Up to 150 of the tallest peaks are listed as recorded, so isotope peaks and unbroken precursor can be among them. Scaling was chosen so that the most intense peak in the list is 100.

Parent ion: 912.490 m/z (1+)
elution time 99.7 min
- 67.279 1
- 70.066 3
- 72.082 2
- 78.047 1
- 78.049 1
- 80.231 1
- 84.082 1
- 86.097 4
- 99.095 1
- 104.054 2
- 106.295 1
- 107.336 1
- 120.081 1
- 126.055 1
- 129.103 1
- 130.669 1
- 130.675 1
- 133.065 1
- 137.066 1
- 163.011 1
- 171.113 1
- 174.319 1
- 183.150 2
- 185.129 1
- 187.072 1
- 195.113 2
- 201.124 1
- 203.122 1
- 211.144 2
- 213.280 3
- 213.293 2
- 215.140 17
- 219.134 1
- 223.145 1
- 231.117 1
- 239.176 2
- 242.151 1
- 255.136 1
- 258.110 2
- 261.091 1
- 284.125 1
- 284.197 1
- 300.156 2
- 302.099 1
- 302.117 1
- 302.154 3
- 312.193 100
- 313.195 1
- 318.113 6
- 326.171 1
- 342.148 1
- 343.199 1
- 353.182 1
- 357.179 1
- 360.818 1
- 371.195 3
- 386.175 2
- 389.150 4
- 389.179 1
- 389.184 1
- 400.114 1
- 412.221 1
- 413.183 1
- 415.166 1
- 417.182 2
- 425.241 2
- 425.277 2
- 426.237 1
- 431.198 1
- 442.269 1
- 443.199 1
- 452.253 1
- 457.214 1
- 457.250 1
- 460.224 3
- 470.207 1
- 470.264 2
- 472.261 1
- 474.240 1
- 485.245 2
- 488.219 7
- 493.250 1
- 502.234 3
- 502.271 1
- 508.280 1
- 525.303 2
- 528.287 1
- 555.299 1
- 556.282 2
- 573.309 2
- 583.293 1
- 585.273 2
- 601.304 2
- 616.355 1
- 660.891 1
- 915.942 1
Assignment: GEMVALPPV (near certain, 99%)
Chemical formula: C41H69N9O12S | Share of listed intensity explained: 71% | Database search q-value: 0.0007 | Taxon: Homo sapiens | Neutral mass: 911.483 Da
Fragment assignments:
215.14: y2
312.19: y3
425.28: y4
187.07: b2
318.11: b3
417.18: b4
488.22: b5
601.30: b6
470.21: b5-H2O
583.29: b6-H2O
389.18: a4
460.22: a5
573.31: a6
171.11: int. VA
183.15: int. LP-CO
185.13: int. AL
195.11: int. PP
203.12: int. MV-CO
211.14: int. LP
231.12: int. MV
261.09: int. EM
284.20: int. VAL
302.15: int. MVA
431.20: int. EMVA
70.07: imm(P)
72.08: imm(V)
86.10: imm(L/I)
104.05: imm(M)
313.20: y3 isotope

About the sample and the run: Taxon: Homo sapiens. Experimental condition: strain: HAP1; material: cultured cells; extract: HLA class I immunopeptides (W6/32 immunoprecipitation). The experiment did not involve protease digestion of the sample. How were the spectra acquired? On Q Exactive HF, using HCD.